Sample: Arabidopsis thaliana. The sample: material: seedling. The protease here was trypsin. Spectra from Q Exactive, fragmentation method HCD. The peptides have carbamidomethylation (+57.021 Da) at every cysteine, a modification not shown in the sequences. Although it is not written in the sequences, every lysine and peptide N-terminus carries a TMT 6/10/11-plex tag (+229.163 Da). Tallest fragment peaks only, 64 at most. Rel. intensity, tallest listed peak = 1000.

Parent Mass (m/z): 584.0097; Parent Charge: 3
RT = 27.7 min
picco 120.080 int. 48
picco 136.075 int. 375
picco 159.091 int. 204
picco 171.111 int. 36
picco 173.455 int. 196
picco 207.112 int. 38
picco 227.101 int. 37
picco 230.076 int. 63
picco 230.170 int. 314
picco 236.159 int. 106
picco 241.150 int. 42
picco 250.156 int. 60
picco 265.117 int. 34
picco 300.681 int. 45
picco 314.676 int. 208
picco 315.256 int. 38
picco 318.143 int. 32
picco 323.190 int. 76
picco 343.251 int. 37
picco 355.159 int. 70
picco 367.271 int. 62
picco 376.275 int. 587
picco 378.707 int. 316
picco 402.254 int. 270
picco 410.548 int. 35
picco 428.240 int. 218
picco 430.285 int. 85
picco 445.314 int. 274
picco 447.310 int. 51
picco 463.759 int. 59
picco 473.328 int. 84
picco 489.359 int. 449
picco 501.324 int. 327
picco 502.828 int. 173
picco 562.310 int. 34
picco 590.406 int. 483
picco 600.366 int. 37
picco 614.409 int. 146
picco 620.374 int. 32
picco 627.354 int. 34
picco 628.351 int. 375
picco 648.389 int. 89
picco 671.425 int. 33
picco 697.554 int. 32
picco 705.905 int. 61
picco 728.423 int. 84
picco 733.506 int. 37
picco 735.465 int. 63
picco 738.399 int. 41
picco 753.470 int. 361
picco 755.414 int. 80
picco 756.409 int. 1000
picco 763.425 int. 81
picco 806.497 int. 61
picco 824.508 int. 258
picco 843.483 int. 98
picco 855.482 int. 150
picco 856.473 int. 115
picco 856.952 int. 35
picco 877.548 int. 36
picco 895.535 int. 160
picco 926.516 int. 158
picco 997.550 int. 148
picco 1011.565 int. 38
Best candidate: ATPEQVAAYTLK, 99%
Mods: only the fixed ones; Chemical formula: C74[13C]8H134N16[15N]2O23; Calculated mass: 1749.0078 Da; Intensity explained: 56%; Bonds covered: 9 of 11; Neutral mass: 1749.007 Da; Residues whose order the peaks leave open: A1-T2, P3-E4
Ions assigned: 376.275 = y1 +K, 489.359 = y2 +L, 590.406 = y3 +T, 753.470 = y4 +Y, 824.508 = y5 +A, 402.254 = b2 +AT, 628.351 = b4 +PE, 756.409 = b5 +Q, 855.482 = b6 +V, 926.516 = b7 +A, 997.550 = b8 +A, 735.465 = y4-H2O, 806.497 = y5-H2O, 738.399 = b5-H2O, 171.111 = int VA, 227.101 = int PE, 265.117 = int YT, 355.159 = int PEQ, 136.075 = Imm-Y, 230.170 = intact tag